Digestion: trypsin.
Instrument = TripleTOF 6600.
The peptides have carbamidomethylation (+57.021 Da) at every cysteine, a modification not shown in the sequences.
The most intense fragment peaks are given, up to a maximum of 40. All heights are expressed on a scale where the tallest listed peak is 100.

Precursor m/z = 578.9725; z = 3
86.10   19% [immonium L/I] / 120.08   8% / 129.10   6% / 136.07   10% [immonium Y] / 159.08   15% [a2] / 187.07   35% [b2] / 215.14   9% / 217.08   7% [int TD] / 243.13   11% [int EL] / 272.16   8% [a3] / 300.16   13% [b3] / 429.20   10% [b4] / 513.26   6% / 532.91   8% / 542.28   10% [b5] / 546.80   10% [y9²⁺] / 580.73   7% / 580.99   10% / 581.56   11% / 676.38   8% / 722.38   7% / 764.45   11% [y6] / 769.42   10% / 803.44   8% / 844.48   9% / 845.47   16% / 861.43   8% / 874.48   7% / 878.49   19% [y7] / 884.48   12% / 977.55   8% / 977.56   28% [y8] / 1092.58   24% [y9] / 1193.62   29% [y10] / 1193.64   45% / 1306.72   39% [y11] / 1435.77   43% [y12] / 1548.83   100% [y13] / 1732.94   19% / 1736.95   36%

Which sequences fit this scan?
#1 GELEITDVNNAYLKR, confident